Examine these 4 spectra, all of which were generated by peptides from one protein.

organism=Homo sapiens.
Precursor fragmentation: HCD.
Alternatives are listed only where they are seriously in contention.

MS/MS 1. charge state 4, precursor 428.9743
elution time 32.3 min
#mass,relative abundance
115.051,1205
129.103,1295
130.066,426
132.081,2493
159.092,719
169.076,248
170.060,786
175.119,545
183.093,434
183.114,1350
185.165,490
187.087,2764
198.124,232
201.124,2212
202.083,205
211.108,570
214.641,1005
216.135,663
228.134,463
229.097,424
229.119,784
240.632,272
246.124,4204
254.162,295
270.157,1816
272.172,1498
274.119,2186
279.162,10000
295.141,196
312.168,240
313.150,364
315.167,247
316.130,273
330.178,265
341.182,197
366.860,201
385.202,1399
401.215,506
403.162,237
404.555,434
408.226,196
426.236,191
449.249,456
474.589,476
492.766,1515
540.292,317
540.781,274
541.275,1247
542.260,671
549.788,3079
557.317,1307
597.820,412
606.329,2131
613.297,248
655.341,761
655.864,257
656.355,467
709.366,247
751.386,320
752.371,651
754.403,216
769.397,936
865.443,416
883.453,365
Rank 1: SWEVINSKPDERPR 99%
Fragment annotation: 159.092 W immonium; 175.119 y1; 198.124 int SK-H2O; 201.124 int EV-CO; 202.083 int NS; 211.108 int EV-H2O; 214.641 y3 2+; 216.135 int SK; 228.134 int IN; 229.119 int EV; 246.124 a2; 254.162 y2-H2O; 270.157 y4-H2O 2+; 272.172 y2; 274.119 b2; 279.162 y4 2+; 312.168 int NSK-H2O; 315.167 int INS; 316.130 int WE; 330.178 int NSK; 341.182 int KPD; 366.860 y9 3+; 385.202 y6 2+; 403.162 b3; 404.555 y10 3+; 449.249 y7 2+; 492.766 y8 2+; 540.292 y4-NH3; 540.781 y9-H2O 2+; 541.275 y9-NH3 2+; 549.788 y9 2+; 557.317 y4; 597.820 y10-NH3 2+; 606.329 y10 2+; 655.864 y11 2+; 751.386 y6-H2O; 752.371 y6-NH3; 769.397 y6

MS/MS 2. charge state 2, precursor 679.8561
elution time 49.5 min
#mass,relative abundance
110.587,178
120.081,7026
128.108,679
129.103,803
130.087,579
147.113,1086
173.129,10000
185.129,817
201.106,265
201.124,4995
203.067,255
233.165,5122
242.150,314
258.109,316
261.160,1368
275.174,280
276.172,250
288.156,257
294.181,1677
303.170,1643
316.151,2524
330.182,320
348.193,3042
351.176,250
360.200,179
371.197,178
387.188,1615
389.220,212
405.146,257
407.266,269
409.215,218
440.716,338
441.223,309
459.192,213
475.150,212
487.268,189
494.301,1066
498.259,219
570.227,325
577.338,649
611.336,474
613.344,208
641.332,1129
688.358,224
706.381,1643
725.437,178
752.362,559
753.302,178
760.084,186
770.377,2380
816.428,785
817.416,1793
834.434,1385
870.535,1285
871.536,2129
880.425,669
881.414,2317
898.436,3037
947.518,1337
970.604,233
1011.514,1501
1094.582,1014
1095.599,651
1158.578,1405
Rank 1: SIFLQEM[Oxidation]SLFK 99%
Fragment annotation: 120.081 F immonium; 129.103 y1-H2O; 130.087 y1-NH3; 147.113 y1; 173.129 a2; 201.124 b2; 233.165 int IF-CO; 242.150 int LQ; 258.109 int QE; 261.160 int IF; 276.172 y2-H2O; 294.181 y2; 330.182 b3-H2O; 348.193 b3; 389.220 int FLQ; 405.146 int QEM[Oxidation]; 407.266 y3; 440.716 y7-H2O 2+; 494.301 y4; 577.338 y5-CH4SO; 641.332 y5; 706.381 y6-CH4SO; 752.362 y6-H2O; 770.377 y6; 834.434 y7-CH4SO; 880.425 y7-H2O; 881.414 y7-NH3; 898.436 y7; 947.518 y8-CH4SO; 1011.514 y8

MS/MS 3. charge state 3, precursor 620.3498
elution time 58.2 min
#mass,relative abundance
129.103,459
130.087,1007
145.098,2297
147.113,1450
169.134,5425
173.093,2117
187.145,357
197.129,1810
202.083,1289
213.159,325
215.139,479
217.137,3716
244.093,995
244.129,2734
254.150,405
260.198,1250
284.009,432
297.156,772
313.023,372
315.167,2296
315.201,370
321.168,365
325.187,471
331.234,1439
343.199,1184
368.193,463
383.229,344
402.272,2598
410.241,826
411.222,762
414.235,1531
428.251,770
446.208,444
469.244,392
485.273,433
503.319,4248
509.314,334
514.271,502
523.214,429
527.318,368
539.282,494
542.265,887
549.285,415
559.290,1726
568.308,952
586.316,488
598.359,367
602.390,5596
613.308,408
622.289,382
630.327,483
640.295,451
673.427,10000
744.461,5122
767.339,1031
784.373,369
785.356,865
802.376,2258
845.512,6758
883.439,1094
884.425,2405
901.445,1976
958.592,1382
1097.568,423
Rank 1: LMSNLAGDVITAAVTAAIK 99%
Fragment annotation: 129.103 y1-H2O; 130.087 y1-NH3; 145.098 int TA-CO; 147.113 y1; 173.093 int TA; 187.145 int IT-CO; 197.129 int IT-H2O; 202.083 int SN; 213.159 int VI; 215.139 int IT; 217.137 a2; 244.093 int AGD; 244.129 int TAA; 260.198 y2; 297.156 int SNL-H2O; 315.167 int SNL; 331.234 y3; 343.199 int TAAV; 402.272 y4; 446.208 b4; 503.319 y5; 542.265 b5-NH3; 559.290 b5; 602.390 y6; 613.308 b6-NH3; 630.327 b6; 673.427 y7; 744.461 y8; 784.373 b8-H2O; 785.356 b8-NH3; 802.376 b8; 845.512 y9; 883.439 b9-H2O; 884.425 b9-NH3; 901.445 b9; 958.592 y10; 1097.568 b11-H2O

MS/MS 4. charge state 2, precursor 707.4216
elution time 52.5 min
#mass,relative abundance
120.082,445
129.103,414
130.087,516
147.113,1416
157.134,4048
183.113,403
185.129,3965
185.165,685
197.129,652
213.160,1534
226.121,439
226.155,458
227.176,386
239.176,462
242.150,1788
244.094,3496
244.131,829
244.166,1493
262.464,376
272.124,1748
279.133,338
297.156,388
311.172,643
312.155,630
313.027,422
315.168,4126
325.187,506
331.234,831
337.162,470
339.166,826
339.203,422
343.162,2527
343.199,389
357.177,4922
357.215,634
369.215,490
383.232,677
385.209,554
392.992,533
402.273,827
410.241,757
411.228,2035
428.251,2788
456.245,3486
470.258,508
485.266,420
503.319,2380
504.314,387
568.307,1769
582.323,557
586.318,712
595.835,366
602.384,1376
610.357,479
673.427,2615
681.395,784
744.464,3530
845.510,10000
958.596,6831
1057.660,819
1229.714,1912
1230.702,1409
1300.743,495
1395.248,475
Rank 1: LAGDVITAAVTAAIK 99%
Fragment annotation: 129.103 y1-H2O; 130.087 y1-NH3; 147.113 y1; 157.134 a2; 185.129 b2; 185.165 int VI-CO; 213.160 int VI; 226.121 int TAA-H2O; 242.150 b3; 244.094 int AGD; 244.131 int TAA; 272.124 int GDV; 331.234 y3; 339.166 b4-H2O; 343.162 int AGDV; 343.199 int TAAV; 357.177 b4; 357.215 int ITAA; 385.209 int GDVI; 402.273 y4; 428.251 a5; 456.245 b5; 503.319 y5; 602.384 y6; 673.427 y7; 744.464 y8; 845.510 y9; 958.596 y10; 1057.660 y11; 1229.714 y13; 1300.743 y14

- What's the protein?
  Reticulophagy regulator 1 (RETREG1, Q9H6L5).

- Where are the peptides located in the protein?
  SWEVINSKPDERPR (153-166), SIFLQEMSLFK (179-189), LMSNLAGDVITAAVTAAIK (408-426), LAGDVITAAVTAAIK (412-426).

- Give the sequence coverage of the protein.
  They cover 44 of 497 residues (9%).